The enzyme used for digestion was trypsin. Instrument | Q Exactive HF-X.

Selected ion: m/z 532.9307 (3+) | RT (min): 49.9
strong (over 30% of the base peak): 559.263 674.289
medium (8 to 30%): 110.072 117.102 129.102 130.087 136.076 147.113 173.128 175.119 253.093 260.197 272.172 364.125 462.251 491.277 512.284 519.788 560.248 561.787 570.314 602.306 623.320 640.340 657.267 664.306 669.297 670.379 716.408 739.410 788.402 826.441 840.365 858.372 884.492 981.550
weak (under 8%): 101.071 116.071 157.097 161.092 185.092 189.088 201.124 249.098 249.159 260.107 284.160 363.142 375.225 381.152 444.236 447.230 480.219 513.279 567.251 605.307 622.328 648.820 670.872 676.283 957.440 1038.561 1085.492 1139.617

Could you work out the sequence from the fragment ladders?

Taking the precursor at m/z 532.9307 with its charge of 3+, we get a neutral mass of 1595.770 Da.

y series | from C-terminus | start H2O + H+ (19.018):
y1 147.113: +128.095 = K
y2 260.197: +113.084 = L/I
y3 375.225: +115.028 = D
y4 512.284: +137.059 = H
y5 640.340: +128.056 = Q
y6 739.410: +99.070 = V
y7 826.441: +87.031 = S
Delta mass, final y ion to intact peptide (MH+): 770.34 = a gap that this step does not resolve

Stepping through the b ions from the N-terminus, beginning from a proton (1.007):
b 444.236: +443.229 = a gap that this step does not resolve
b 559.263: +115.027 = D
b 674.289: +115.026 = D
b 858.372: +184.083 = a gap that could be P + S
b 957.440: +99.068 = V
b 1085.492: +128.052 = Q

From b 674.289, y 826.441 and the neutral mass: 97.05 = P

That gives {443.229}DDPSVQHDLK; these steps do not settle the rest. Read L as L or I.

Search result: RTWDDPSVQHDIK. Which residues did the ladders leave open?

443.229 = RTW (calculated 443.228)
Total: 1595.769 Da calculated, 1595.770 Da from the precursor.

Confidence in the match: confident
Fragment ions:
101.071 → imm(Q)
110.072 → imm(H)
129.102 → y1-H2O
130.087 → y1-NH3
147.113 → y1
157.097 → internal PS-CO
185.092 → internal PS
253.093 → internal HD
260.197 → y2
284.160 → internal PSV
375.225 → y3
381.152 → internal QHD
444.236 → b3
462.251 → y8²⁺
480.219 → internal VQHD
512.284 → y4
559.263 → b4
622.328 → y5-H2O
623.320 → y5-NH3
640.340 → y5
657.267 → b5-NH3
664.306 → internal PSVQHD
669.297 → b11²⁺
674.289 → b5
739.410 → y6
826.441 → y7
840.365 → b7-H2O
858.372 → b7
957.440 → b8
1085.492 → b9